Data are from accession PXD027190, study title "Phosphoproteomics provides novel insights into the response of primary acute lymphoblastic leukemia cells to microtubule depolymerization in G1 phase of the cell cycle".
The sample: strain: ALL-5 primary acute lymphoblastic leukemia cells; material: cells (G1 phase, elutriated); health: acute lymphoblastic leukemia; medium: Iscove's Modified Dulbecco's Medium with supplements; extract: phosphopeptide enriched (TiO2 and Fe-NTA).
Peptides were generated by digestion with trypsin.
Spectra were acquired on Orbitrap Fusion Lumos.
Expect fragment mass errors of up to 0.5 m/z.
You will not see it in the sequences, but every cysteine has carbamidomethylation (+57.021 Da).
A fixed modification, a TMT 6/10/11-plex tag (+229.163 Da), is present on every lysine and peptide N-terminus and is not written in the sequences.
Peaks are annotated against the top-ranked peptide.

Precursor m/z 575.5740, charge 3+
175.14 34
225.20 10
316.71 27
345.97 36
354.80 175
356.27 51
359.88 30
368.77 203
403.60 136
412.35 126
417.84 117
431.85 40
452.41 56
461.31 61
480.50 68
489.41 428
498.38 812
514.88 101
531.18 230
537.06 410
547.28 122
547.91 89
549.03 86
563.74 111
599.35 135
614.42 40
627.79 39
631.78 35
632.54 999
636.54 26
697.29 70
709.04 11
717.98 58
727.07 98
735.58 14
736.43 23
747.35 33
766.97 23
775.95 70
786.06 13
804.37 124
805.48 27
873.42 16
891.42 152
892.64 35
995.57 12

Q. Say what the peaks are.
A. 175.14: y1 +R, 632.54: y6, 316.71: y6++, 747.35: y7 +D, 804.37: y8 +G, 891.42: y9 +S, 514.88: y10++ +H, 636.54: y12++ +QD, 697.29: b4, 417.84: b5++ +H, 461.31: b6++ +S, 489.41: b7++ +G, 775.95: b13++, 614.42: y6-H2O, 356.27: b2-H3PO4, 599.35: b4-H3PO4, 736.43: b5-H3PO4, 368.77: b5-H3PO4++, 412.35: b6-H3PO4++, 995.57: b8-H3PO4, 498.38: b8-H3PO4++, 727.07: b13-H3PO4++, 766.97: b13-H2O++, 805.48: y8 M+1

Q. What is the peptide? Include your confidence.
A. GS(+79.97)QDHSGDPTSGDR
Match probability: 0.99

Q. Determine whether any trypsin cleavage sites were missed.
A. Missed cleavages: none.

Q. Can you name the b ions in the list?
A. b4, b5, b6, b7 and b13.

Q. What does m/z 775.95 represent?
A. The signal at m/z 775.95 is annotated b13++: the first 13 residues (GSQDHSGDPTSGD), charge 2+.

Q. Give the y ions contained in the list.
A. y1, y6, y7, y8, y9, y10 and y12.